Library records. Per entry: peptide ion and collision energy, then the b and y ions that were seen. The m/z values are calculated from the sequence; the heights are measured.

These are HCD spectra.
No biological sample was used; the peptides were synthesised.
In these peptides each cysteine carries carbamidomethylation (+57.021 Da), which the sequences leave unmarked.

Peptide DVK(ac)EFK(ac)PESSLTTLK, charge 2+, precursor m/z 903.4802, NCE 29
    147.113: 3 y(1)
    215.103: 4 b(2)
    260.197: 3 y(2)
    361.245: 4 y(3)
    385.208: 40 b(3)
    462.292: 7 y(4)
    488.271: 1 y(9)++
    514.251: 24 b(4)
    573.324: 1 y(10)++
    575.376: 2 y(5)
    616.296: 2 b(10)++
    661.319: 9 b(5)
    749.440: 6 y(7)
    796.432: 6 y(13)++
    830.427: 1 b(14)++
    831.425: 7 b(6)
    878.483: 2 y(8)
    975.536: 100 y(9)
    1145.641: 20 y(10)
    1292.710: 18 y(11)
    1421.752: 12 y(12)

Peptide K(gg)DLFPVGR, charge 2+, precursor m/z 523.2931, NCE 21
    175.119: 3 y(1)
    232.140: 11 y(2)
    331.209: 3 y(3)
    358.172: 25 b(2)
    428.262: 100 y(4)
    471.256: 26 b(3)
    575.330: 38 y(5)
    618.325: 68 b(4)
    688.414: 40 y(6)
    715.377: 2 b(5)
    803.441: 12 y(7)
    814.446: 11 b(6)
    871.467: 2 b(7)

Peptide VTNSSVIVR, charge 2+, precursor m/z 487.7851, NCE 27
    175.119: 6 y(1)
    201.123: 43 b(2)
    274.187: 5 y(2)
    315.166: 2 b(3)
    387.271: 13 y(3)
    387.727: 3 y(7)++
    402.198: 4 b(4)
    438.251: 10 y(8)++
    486.340: 14 y(4)
    573.372: 27 y(5)
    660.404: 34 y(6)
    774.447: 100 y(7)
    875.495: 29 y(8)

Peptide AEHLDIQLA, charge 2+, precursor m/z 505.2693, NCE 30
    203.139: 51 y(2)
    283.632: 5 b(5)++
    338.146: 19 b(3)
    340.174: 10 b(6)++
    404.203: 22 b(7)++
    451.230: 16 b(4)
    460.745: 3 b(8)++
    566.257: 63 b(5)
    679.341: 78 b(6)
    807.400: 100 b(7)
    920.484: 4 b(8)

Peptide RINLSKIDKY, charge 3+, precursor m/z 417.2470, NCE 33
    182.081: 63 y(1)
    270.192: 14 b(2)
    310.176: 37 y(2)
    356.727: 6 b(6)++
    384.235: 100 b(3)
    413.269: 10 b(7)++
    425.203: 28 y(3)
    470.782: 18 b(8)++
    497.319: 40 b(4)
    534.830: 14 b(9)++
    538.287: 22 y(4)
    584.352: 40 b(5)
    666.382: 10 y(5)
    712.446: 37 b(6)
    825.531: 12 b(7)
    940.557: 14 b(8)

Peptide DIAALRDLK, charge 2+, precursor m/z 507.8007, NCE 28
    147.113: 26 y(1)
    229.118: 51 b(2)
    260.197: 100 y(2)
    300.155: 22 b(3)
    358.227: 5 y(6)++
    371.193: 6 b(4)
    375.224: 2 y(3)
    393.745: 37 y(7)++
    450.287: 20 y(8)++
    531.325: 6 y(4)
    640.378: 6 b(6)
    644.409: 11 y(5)
    715.446: 22 y(6)
    755.405: 54 b(7)
    786.483: 57 y(7)
    868.489: 8 b(8)

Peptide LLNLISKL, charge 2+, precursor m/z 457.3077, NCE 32
    132.102: 14 y(1)
    227.175: 59 b(2)
    260.197: 40 y(2)
    341.218: 100 b(3)
    347.229: 89 y(3)
    454.302: 13 b(4)
    460.313: 44 y(4)
    573.397: 21 y(5)
    687.440: 83 y(6)
    782.513: 3 b(7)
    800.524: 27 y(7)

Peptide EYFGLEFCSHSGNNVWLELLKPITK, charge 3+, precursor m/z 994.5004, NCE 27
    147.113: 8 y(1)
    248.160: 18 y(2)
    293.113: 49 b(2)
    361.245: 2 y(3)
    440.182: 7 b(3)
    458.297: 100 y(4)
    471.305: 8 y(8)++
    497.203: 17 b(4)
    527.847: 14 y(9)++
    586.392: 41 y(5)
    610.287: 14 b(5)
    620.887: 25 y(10)++
    670.421: 5 y(11)++
    699.476: 34 y(6)
    727.443: 6 y(12)++
    739.330: 12 b(6)
    764.812: 3 b(13)++
    812.560: 34 y(7)
    812.975: 4 y(14)++
    821.833: 21 b(14)++
    856.491: 11 y(15)++
    871.367: 27 b(15)++
    886.398: 7 b(7)
    925.020: 11 y(16)++
    941.603: 60 y(8)
    964.407: 13 b(16)++
    968.536: 18 y(17)++
    1020.949: 10 b(17)++
    1046.429: 4 b(8)
    1048.552: 22 y(18)++
    1054.687: 48 y(9)
    1085.470: 13 b(18)++
    1122.086: 46 y(19)++
    1133.461: 3 b(9)
    1142.012: 4 b(19)++
    1186.607: 50 y(20)++
    1198.554: 5 b(20)++
    1240.766: 62 y(10)
    1243.149: 14 y(21)++
    1270.520: 2 b(10)
    1271.660: 44 y(22)++
    1345.194: 31 y(23)++
    1357.552: 3 b(11)
    1367.670: 2 b(23)++
    1414.573: 2 b(12)
    1528.616: 3 b(13)
    1624.942: 4 y(14)
    1711.974: 4 y(15)
    1741.728: 8 b(15)

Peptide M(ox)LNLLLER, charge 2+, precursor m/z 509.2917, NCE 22
    175.119: 9 y(1)
    261.127: 49 b(2)
    304.162: 18 y(2)
    375.170: 18 b(3)
    417.246: 37 y(3)
    488.254: 21 b(4)
    530.330: 44 y(4)
    601.338: 11 b(5)
    643.414: 32 y(5)
    714.422: 5 b(6)
    757.457: 100 y(6)
    843.464: 4 b(7)
    870.541: 9 y(7)

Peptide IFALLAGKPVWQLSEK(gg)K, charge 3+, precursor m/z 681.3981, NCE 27
    147.113: 5 y(1)
    261.160: 54 b(2)
    332.197: 70 b(3)
    389.251: 12 y(2)
    445.281: 32 b(4)
    516.777: 5 y(7)++
    518.293: 5 y(3)
    558.365: 10 b(5)
    605.325: 29 y(4)
    614.838: 20 y(9)++
    629.402: 5 b(6)
    662.892: 2 b(12)++
    678.885: 9 y(10)++
    707.396: 52 y(11)++
    718.409: 19 y(5)
    742.915: 96 y(12)++
    799.457: 90 y(13)++
    846.468: 10 y(6)
    855.999: 43 y(14)++
    891.517: 100 y(15)++
    965.051: 21 y(16)++
    1010.640: 5 b(10)
    1032.547: 9 y(7)
    1131.616: 4 y(8)
    1196.719: 2 b(11)
    1228.668: 37 y(9)
    1413.785: 3 y(11)

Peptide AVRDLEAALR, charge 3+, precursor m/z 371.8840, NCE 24
    171.113: 4 b(2)
    175.119: 16 y(1)
    180.124: 3 y(3)++
    215.642: 6 y(4)++
    221.624: 11 b(4)++
    278.166: 2 b(5)++
    288.203: 26 y(2)
    327.214: 2 b(3)
    342.687: 5 b(6)++
    359.240: 55 y(3)
    378.206: 1 b(7)++
    430.277: 100 y(4)
    442.241: 30 b(4)
    472.270: 31 y(8)++
    521.804: 13 y(9)++
    555.325: 47 b(5)
    559.320: 18 y(5)
    684.367: 38 b(6)
    755.405: 8 b(7)